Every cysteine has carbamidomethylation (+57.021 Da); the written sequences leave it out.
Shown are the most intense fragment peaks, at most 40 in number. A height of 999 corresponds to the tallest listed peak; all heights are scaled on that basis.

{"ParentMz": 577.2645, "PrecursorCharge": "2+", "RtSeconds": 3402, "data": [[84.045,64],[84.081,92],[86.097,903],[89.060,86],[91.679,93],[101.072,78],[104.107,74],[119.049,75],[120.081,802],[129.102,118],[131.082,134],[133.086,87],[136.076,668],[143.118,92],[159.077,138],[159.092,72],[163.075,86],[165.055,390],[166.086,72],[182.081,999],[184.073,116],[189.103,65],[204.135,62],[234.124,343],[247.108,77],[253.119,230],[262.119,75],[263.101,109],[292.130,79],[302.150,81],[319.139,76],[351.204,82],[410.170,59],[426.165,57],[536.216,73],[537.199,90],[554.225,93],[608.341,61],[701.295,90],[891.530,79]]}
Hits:
* QYFDFLSAY (very strong)
Mass error: +1.4 ppm | Explained intensity: 66% | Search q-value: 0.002 | Neutral mass: 1152.514 Da | Termini: one end was not made by the enzyme | Order not shown by the fragments: Q1-Y2, F3-D4, L6-S7
Annotation: 84.045: imm Q-NH3 | 86.097: imm L/I | 101.072: a1 | 120.081: imm F | 131.082: internal SA-CO | 136.076: imm Y | 159.077: internal SA | 182.081: y1 | 253.119: y2 | 263.101: internal FD | 292.130: b2 | 410.170: internal FDF | 426.165: internal YFD | 536.216: b4-H2O | 537.199: b4-NH3 | 554.225: b4 | 701.295: b5

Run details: Proteolysis was carried out with trypsin. The data were collected using HCD fragmentation.